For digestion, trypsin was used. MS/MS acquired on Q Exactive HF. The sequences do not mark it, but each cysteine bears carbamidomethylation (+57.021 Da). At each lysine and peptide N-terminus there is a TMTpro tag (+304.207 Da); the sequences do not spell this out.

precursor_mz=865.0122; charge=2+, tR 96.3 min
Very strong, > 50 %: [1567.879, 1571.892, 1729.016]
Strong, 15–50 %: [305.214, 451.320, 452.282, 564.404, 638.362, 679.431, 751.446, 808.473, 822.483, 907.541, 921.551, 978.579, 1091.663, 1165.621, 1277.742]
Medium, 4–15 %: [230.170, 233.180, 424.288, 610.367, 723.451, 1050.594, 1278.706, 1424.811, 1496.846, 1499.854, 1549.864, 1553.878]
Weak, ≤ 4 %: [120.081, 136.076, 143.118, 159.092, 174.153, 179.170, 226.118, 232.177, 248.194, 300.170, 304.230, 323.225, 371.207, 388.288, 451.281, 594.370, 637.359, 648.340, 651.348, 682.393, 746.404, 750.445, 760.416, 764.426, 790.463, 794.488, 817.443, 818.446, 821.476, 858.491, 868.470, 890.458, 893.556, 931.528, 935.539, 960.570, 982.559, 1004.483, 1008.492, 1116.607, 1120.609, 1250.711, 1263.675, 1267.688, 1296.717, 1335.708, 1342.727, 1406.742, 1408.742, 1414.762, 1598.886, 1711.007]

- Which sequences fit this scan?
  FWLAVEDLK (confidence 0.99)

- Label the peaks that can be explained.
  [(1729.016, "p"), (822.483, "b4"), (452.282, "b1"), (751.446, "b3"), (1165.621, "b7"), (638.362, "b2"), (564.404, "y2"), (978.579, "y6"), (921.551, "b5"), (808.473, "y4"), (451.320, "y1"), (907.541, "y5"), (1091.663, "y7"), (679.431, "y3"), (1277.742, "y8"), (305.214, "intact tag"), (1050.594, "b6"), (424.288, "a1"), (1278.706, "b8"), (610.367, "a2"), (723.451, "a3"), (893.556, "a5"), (120.081, "imm. F"), (790.463, "y4-18"), (794.488, "a4"), (371.207, "WLA internal"), (1250.711, "a8"), (159.092, "imm. W"), (300.170, "WL internal"), (960.570, "y6-18")]

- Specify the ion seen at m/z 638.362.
  The ion b2 gives the peak at m/z 638.362; it corresponds to the first 2 residues (FW), charge 1+.

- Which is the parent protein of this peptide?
  Regulator of G-protein signaling 7 (Rgs7, P49803), residues 362 to 370.

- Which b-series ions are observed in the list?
  b1, b2, b3, b4, b5, b6, b7 and b8.

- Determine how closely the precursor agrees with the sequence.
  By calculation the m/z is 865.0126, which means an error of -0.5 ppm.